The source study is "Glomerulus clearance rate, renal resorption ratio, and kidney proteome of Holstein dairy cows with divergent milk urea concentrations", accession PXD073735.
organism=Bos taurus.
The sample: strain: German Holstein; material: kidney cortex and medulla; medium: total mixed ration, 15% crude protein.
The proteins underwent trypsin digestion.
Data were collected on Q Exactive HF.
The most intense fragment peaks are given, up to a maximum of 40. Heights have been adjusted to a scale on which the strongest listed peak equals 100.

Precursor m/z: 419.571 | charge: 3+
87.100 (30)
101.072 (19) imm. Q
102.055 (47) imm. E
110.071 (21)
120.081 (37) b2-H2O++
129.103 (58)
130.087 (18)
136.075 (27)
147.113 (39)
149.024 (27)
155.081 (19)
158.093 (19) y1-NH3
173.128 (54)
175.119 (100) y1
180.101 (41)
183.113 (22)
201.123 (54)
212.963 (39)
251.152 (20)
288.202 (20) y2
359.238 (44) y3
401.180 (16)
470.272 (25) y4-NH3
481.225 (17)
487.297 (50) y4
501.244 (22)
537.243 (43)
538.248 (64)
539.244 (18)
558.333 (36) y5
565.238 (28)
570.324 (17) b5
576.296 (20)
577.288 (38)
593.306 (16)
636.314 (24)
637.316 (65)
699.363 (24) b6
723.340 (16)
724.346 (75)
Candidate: KQLEAEAQALR (firm, 99%)
Mods: none
Chemical formula: C53H93N17O18
Observed mass: 1255.691 Da
Order taken from the database: K1-A5